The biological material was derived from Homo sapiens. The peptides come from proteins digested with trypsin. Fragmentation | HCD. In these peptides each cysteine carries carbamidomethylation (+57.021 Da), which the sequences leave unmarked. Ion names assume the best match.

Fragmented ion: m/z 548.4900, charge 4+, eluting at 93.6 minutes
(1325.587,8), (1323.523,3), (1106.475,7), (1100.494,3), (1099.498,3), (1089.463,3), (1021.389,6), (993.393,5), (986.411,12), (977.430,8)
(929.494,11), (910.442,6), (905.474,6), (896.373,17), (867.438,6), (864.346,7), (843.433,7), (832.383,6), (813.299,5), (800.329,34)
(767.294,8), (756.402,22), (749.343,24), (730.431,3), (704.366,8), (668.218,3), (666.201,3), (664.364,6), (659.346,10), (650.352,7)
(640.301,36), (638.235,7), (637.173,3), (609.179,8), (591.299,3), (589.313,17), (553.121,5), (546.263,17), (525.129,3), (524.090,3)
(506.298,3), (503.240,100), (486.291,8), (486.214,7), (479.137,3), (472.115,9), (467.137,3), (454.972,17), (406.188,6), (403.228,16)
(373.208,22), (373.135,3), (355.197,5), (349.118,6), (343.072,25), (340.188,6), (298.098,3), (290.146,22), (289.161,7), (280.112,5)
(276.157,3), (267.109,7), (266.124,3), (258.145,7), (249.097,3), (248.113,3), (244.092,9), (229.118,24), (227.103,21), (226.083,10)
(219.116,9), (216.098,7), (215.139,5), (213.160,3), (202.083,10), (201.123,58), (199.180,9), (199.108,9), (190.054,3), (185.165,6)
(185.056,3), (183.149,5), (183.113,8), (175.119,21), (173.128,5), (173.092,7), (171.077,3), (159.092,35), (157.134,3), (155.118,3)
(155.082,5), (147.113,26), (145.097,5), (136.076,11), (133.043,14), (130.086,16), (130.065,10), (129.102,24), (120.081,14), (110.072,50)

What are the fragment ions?
y(1) = 175.119; y(3) = 406.188; y(4) = 503.240; y(5) = 640.301; y(6) = 800.329; y(7) = 986.411; y(8) = 1099.498; y(10) = 1325.587; b(2) = 229.118; y(4)-NH3 = 486.214; a(2) = 201.123; internal HGA = 266.124; internal PEL = 340.188; internal ENE = 373.135; immonium H = 110.072; immonium C(cam) = 133.043; immonium W = 159.092; y(8) M+1 = 1100.494

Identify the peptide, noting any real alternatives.
VENEEHGAPELWCHPACR (0.99)

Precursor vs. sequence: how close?
Error in ppm: -2.8 (calculated m/z 548.4916).

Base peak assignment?
m/z 503.240 represents y(4), namely the last 4 residues (PACR), charge 1+.

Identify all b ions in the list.
b2.

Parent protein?
F-box only protein 42 (FBXO42, Q6P3S6), residues 329 to 346.